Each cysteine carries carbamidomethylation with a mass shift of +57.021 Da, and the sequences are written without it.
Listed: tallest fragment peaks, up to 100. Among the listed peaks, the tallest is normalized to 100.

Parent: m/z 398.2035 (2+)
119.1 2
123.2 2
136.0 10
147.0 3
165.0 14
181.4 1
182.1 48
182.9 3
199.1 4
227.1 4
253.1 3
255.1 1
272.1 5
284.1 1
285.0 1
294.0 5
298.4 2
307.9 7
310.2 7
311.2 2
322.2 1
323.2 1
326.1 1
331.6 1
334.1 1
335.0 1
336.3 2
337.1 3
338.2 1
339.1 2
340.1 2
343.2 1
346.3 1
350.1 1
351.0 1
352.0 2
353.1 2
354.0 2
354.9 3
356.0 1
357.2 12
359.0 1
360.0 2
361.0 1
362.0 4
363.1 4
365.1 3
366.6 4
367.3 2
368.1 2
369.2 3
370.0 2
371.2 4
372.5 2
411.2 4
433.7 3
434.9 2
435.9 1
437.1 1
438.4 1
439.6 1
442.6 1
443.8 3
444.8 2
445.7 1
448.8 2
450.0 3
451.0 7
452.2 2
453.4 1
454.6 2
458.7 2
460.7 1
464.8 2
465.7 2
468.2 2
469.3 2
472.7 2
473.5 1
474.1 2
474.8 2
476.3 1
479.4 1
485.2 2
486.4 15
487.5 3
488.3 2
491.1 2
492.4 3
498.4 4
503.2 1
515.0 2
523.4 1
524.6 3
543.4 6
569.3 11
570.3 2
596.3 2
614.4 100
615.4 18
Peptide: DRITGAY (confidence 98%)
Modified residues: none; Chemical formula: C34H54N10O12; Calculated mass: 794.3923 Da; Precursor mass error: +0.2 ppm; Organism: Schizosaccharomyces pombe; Measured neutral mass: 794.392 Da; Order not shown by the fragments: D1-R2
Fragment annotation:
b6: 614.4
y1: 182.1
b6 M+1: 615.4
b4: 486.4
y1-NH3: 165.0
a3: 357.2
Imm-Y: 136.0
y3: 310.2
b5: 543.4
b2: 272.1
y4: 411.2
y2: 253.1
b4 M+1: 487.5
b4-NH3: 469.3
b4-H2O: 468.2

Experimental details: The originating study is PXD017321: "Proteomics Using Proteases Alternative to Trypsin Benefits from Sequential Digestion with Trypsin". This sample is of Schizosaccharomyces pombe OY26 origin. How were the spectra acquired? On LTQ Orbitrap Elite, using CID. Fragment m/z values are accurate only to about 0.5.